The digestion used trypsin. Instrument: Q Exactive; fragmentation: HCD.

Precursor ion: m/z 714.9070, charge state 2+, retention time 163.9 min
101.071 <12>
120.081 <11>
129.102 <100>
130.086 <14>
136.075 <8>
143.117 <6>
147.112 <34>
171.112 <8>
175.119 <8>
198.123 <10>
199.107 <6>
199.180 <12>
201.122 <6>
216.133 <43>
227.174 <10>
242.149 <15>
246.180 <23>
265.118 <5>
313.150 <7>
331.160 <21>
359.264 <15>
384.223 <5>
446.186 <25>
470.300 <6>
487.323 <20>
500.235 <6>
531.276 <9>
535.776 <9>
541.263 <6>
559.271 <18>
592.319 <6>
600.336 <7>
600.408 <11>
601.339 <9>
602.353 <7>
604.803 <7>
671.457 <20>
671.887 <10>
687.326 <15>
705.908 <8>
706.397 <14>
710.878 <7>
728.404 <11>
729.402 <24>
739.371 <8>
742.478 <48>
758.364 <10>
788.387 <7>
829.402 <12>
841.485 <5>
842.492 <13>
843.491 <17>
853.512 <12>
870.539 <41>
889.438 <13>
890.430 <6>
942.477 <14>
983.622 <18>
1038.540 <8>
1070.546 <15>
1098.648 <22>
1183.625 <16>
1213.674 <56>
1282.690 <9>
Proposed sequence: SKDDLQAAIQLVK
Match probability: 0.99
Molecular formula: C62H109N17O21 | Monoisotopic mass: 1427.7984 Da | Mass error: +0.7 ppm | Explained intensity: 73% | Cleavages seen: 11 of 12 | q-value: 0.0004 | Precursor neutral mass: 1427.799 Da
Labelled peaks:
mz,ion
129.10,y1-H2O
1213.67,y11
742.48,y7
216.13,b2
870.54,y8
147.11,y1
446.19,b4
246.18,y2
1098.65,y10
331.16,b3
487.32,y4
559.27,b5
983.62,y9
1183.63,b11
359.26,y3
242.15,LQ internal
1070.55,b10
687.33,b6
706.40,prec-NH3 2+
130.09,y1-NH3
942.48,b9
853.51,y8-NH3
829.40,b8
101.07,immonium Q
600.41,y5
758.36,b7
198.12,b2-H2O
535.78,b10 2+
1282.69,b12
531.28,a5
313.15,b3-H2O
592.32,b11 2+
470.30,y4-NH3
199.11,b2-NH3
541.26,b5-H2O
384.22,LQAA internal